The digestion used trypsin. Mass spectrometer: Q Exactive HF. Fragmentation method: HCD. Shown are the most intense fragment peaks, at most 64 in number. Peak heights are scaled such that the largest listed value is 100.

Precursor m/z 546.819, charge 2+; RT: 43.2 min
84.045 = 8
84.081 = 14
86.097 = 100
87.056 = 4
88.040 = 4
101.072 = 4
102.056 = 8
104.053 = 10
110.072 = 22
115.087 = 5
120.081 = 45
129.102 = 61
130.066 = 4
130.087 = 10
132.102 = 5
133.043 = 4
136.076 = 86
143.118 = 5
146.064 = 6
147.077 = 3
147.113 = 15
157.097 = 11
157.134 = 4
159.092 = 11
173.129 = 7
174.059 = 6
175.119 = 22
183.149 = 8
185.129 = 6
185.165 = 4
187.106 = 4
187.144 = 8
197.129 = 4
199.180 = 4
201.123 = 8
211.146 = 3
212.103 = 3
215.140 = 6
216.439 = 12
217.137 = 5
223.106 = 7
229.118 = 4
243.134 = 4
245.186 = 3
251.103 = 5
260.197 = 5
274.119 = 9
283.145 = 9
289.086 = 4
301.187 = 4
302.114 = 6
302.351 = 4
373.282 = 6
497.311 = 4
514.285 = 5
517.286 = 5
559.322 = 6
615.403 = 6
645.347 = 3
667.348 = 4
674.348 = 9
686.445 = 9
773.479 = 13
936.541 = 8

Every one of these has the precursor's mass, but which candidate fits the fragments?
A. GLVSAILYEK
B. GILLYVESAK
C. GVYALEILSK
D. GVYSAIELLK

Final answer: D, GVYSAIELLK. Ion types: b and y; matched: 1 for A, 1 for B, 4 for C and 8 for D.

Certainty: 99%
Fragment matches: 147.113 is y1, 260.197 is y2, 373.282 is y3, 615.403 is y5, 686.445 is y6, 773.479 is y7, 936.541 is y8, 157.097 is b2, 130.087 is y1-NH3, 129.102 is a2, 157.134 is internal AI-CO, 185.129 is internal AI, 215.140 is internal IE-CO, 223.106 is internal YS-CO, 243.134 is internal IE, 251.103 is internal YS, 84.045 is immonium E-H2O, 84.081 is immonium K-NH3, 86.097 is immonium L/I, 102.056 is immonium E, 136.076 is immonium Y